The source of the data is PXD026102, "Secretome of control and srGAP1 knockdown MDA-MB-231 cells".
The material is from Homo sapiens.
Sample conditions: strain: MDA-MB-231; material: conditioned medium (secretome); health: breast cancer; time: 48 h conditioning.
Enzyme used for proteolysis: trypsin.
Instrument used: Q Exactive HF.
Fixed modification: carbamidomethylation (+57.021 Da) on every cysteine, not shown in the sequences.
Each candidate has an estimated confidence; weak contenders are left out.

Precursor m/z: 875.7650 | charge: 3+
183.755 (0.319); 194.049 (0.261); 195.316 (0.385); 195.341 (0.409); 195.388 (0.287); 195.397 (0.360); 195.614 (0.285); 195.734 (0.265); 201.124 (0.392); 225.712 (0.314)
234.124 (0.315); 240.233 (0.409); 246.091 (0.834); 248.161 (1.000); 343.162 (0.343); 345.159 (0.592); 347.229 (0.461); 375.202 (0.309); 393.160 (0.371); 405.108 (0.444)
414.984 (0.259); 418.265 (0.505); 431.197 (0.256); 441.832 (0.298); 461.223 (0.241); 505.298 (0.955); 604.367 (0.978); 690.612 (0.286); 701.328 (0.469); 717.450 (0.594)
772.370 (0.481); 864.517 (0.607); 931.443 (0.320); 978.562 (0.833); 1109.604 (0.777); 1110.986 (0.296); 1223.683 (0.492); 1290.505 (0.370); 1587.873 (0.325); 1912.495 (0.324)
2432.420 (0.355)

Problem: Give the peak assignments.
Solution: y2 +TK = 248.16, y3 +V = 347.23, y4 +A = 418.27, y5 +S = 505.30, y6 +V = 604.37, y7 +L = 717.45, y8 +F = 864.52, y9 +N = 978.56, y10 +M = 1109.60, b2 +NM = 246.09, b3 +V = 345.16, b6 +DQL = 701.33, b7 +A = 772.37, b11 = 1290.51, y4-NH3++ = 201.12, int. VDQ = 343.16, int. NFL = 375.20, int. MNF = 393.16, int. CED = 405.11

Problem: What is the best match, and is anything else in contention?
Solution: NMVDQLANCEDILMNFLVSAVTK
Estimated probability: 0.99